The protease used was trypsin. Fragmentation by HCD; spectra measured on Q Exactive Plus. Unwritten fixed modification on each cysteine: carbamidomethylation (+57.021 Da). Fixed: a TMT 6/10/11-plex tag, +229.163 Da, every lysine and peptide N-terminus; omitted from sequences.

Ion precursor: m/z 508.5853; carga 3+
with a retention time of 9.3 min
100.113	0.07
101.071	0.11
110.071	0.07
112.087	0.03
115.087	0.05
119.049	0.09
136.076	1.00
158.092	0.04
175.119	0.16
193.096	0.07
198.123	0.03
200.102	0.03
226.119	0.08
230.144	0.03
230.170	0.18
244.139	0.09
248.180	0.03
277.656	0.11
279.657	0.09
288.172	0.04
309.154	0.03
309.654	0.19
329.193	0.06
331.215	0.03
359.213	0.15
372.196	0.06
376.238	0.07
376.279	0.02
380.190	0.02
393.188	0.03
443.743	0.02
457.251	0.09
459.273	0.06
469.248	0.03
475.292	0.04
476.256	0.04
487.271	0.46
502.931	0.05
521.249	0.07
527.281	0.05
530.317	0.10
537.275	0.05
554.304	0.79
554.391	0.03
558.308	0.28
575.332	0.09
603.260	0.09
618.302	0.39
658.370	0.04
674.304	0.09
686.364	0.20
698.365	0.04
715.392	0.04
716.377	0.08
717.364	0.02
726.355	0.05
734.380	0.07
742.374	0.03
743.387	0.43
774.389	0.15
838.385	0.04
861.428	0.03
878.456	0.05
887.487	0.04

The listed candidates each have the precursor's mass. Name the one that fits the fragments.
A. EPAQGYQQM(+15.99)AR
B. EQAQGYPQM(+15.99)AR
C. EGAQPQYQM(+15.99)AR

Candidate B. Matched b and y fragment ions: 4 for A, 11 for B and 5 for C.

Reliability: 99%
Assigned peaks: 175.119 is y1; 393.188 is y3; 521.249 is y4; 618.302 is y5; 309.654 is y5^2; 838.385 is y7; 359.213 is b1; 487.271 is b2; 558.308 is b3; 686.364 is b4; 743.387 is b5; 158.092 is y1-NH3; 329.193 is y3-CH4SO; 457.251 is y4-CH4SO; 554.304 is y5-CH4SO; 277.656 is y5-CH4SO^2; 717.364 is y6-CH4SO; 774.389 is y7-CH4SO; 726.355 is b5-NH3; 331.215 is a1; 459.273 is a2; 530.317 is a3; 658.370 is a4; 715.392 is a5; 198.123 is internal PQ-CO; 200.102 is internal QA; 226.119 is internal PQ; 101.071 is imm Q; 112.087 is imm R-NH3; 136.076 is imm Y; 230.170 is tag ion